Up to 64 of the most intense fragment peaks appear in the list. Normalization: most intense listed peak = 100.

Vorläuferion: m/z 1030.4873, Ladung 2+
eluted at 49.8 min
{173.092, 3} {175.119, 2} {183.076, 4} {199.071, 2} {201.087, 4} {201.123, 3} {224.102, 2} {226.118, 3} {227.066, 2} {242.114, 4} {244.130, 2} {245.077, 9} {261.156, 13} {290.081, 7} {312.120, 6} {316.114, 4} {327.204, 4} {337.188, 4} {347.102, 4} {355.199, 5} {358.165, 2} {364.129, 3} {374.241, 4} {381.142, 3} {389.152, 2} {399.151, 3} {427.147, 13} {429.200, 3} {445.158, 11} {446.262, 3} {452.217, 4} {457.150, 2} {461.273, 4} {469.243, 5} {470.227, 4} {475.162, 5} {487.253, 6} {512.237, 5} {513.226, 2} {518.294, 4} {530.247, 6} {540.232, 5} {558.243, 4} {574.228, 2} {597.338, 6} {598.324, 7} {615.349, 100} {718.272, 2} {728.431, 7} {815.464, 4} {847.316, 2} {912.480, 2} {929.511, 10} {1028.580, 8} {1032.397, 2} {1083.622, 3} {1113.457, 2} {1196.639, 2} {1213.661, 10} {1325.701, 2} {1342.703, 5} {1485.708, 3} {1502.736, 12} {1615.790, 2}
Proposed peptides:
  EAEDIC(cam)EGQVNSLPGSINK - high
Modifications: carbamidomethylation on C6
Elemental formula: C84H138N24O34S
Calculated mass: 2058.9528 Da
Precursor mass error: +3.5 ppm
From protein: Complement C3 (C3, A0A6J2C6Z1)
Location: 1152-1170
Observed mass: 2058.960 Da
Order not fixed by the main ion series: E1-A2, E3-D4, G8-Q9, N18-K19
Explained peaks:
mz,ion
261.156,y2+
374.241,y3+
461.273,y4+
518.294,y5+
615.349,y6+
728.431,y7+
815.464,y8+
929.511,y9+
1028.580,y10+
1213.661,y12+
1342.703,y13+
1502.736,y14+
201.087,b2+
445.158,b4+
558.243,b5+
718.272,b6+
847.316,b7+
1032.397,b9+
244.130,y2-NH3+
597.338,y6-H2O+
598.324,y6-NH3+
912.480,y9-NH3+
1196.639,y12-NH3+
1485.708,y14-NH3+
183.076,b2-H2O+
312.120,b3-H2O+
427.147,b4-H2O+
540.232,b5-H2O+
1113.457,b10-H2O+
173.092,a2+
530.247,a5+
201.123,SL internal
224.102,PGS-H2O internal
227.066,ED-H2O internal
242.114,PGS internal
245.077,ED internal
290.081,C(cam)E internal
316.114,AED internal
347.102,C(cam)EG internal
355.199,SLPG internal
358.165,EDI internal
389.152,DIC(cam) internal
429.200,AEDI internal
469.243,PGSIN internal
475.162,C(cam)EGQ internal

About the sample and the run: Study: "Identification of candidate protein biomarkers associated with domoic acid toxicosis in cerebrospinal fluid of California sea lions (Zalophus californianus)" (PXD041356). The material is from Zalophus californianus. Conditions of this sample: material: cerebrospinal fluid; setting: stranded animals in rehabilitation, collected post-mortem. Cleaved with trypsin. These spectra were measured on Orbitrap Fusion Lumos.